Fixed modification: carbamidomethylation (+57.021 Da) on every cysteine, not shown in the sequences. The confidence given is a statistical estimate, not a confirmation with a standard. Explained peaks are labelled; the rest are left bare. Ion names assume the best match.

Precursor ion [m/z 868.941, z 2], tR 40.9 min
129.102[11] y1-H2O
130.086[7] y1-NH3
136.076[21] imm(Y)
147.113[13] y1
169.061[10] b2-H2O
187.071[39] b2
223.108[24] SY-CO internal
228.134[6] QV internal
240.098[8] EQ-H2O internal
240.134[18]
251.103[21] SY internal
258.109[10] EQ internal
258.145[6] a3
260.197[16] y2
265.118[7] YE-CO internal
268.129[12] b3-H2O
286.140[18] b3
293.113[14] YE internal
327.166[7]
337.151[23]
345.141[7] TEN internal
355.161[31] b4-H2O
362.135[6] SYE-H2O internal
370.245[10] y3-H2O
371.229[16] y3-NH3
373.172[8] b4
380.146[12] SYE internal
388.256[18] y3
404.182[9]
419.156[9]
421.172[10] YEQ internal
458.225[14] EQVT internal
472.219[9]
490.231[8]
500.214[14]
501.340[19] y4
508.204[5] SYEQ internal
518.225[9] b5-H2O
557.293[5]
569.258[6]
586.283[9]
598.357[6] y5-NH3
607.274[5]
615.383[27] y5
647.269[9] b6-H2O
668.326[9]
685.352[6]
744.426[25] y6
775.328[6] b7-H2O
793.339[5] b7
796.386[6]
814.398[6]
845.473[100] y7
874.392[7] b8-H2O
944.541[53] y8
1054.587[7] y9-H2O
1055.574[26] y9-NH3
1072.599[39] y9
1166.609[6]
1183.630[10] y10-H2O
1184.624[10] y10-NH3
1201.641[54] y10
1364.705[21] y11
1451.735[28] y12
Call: EGVSYEQVTENLQIK
Estimated probability: 99%
Not ruled out: none
Mods: none; Formula: C75H121N19O28; Calculated monoisotopic mass: 1735.8628 Da; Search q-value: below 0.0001; Observed mass: 1735.867 Da

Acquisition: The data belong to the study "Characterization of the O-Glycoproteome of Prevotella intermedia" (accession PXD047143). Sample organism: Prevotella intermedia ATCC 25611 = DSM 20706. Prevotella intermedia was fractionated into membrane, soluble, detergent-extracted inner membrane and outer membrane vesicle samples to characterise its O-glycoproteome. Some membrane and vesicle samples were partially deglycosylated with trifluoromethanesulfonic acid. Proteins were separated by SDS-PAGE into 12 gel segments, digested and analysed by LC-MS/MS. Experimental condition: strain: ATCC 25611. The digestion used trypsin. The peptides were measured on Orbitrap Fusion Lumos.